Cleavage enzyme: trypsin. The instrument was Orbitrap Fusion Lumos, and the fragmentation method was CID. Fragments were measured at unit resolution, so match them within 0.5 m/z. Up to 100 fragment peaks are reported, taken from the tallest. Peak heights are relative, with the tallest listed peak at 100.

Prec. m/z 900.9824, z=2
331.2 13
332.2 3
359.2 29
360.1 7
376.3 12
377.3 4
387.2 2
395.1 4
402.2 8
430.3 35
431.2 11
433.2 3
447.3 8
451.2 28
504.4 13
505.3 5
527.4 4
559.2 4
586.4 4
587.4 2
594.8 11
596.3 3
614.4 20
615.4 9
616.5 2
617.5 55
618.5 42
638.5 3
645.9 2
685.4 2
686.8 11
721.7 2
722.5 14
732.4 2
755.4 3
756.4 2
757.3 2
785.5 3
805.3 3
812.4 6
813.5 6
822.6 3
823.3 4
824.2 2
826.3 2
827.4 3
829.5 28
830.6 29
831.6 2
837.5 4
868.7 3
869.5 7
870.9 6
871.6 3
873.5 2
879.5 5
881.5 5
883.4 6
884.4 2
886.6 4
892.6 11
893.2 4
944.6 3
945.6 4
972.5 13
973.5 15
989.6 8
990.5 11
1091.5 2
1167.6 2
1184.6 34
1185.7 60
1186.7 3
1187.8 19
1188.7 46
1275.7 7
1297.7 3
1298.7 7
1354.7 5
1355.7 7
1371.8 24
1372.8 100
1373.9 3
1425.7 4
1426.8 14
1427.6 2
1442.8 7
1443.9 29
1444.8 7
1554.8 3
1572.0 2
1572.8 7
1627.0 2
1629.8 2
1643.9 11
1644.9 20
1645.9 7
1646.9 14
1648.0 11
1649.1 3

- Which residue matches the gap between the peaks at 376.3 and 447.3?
  Taking the difference yields 71.0, in agreement with alanine (A), residue mass 71.0.

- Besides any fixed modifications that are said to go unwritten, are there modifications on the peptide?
  Yes, it carries a TMT 6/10/11-plex tag on the N-terminus, carbamidomethylation on C7 and a TMT 6/10/11-plex tag on K13.

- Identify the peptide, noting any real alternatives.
  1. (tmt)-EAPSPTC(cam)PDLGAK(tmt) (secure, 99%)

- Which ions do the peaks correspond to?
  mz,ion
617.5,y4
430.3,b2
1184.6,b9
359.2,b1
829.5,y6
1371.8,y11
614.4,b4
1187.8,y9
972.5,b7
504.4,y3
331.2,a1
376.3,y1
431.2,b2 isotope
594.8,y9++
686.8,y11++
615.4,b4 isotope
989.6,y7
447.3,y2
402.2,a2
360.1,b1 isotope
1442.8,y12
1354.7,b11
505.3,y3 isotope
527.4,b3
377.3,y1 isotope
586.4,a4
1425.7,b12
1297.7,b10
596.3,b4-H2O
732.4,y5

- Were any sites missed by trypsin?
  Zero missed sites.

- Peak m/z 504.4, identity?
  m/z 504.4 is due to y3, that is, the last 3 residues (GAK), charge 1+.

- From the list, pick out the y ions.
  y1, y2, y3, y4, y5, y6, y7, y9, y11 and y12.

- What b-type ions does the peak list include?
  b1, b2, b3, b4, b7, b9, b10, b11 and b12.